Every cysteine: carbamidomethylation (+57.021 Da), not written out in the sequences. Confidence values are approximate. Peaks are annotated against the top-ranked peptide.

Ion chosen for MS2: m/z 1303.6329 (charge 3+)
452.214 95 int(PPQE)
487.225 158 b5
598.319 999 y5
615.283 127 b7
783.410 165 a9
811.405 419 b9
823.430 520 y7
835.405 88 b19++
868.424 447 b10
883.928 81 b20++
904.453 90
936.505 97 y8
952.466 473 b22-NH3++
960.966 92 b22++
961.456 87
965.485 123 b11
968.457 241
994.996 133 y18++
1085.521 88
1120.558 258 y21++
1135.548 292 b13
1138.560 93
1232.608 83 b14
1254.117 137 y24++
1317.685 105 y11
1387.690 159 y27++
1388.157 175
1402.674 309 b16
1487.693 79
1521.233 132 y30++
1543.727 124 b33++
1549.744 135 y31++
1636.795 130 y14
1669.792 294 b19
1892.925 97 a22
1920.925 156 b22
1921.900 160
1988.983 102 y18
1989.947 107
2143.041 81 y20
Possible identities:
1) GRTGDAGPVGPP[+15.9949]GPP[+15.9949]GPP[+15.9949]GPPGPPSAGFDFSFLPQPPQEK 35%
2) other 65%
Neutral mass: 3907.877 Da

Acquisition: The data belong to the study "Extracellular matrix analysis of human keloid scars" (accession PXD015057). The sample derives from Homo sapiens. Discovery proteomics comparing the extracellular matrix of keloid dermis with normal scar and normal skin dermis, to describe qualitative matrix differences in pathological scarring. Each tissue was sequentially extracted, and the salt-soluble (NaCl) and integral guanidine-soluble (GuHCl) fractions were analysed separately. Experimental condition: material: dermis (de-epithelialized skin); extract: 4 M guanidine hydrochloride (integral ECM fraction). Enzymatic digestion was performed using trypsin. These spectra were measured on Q Exactive.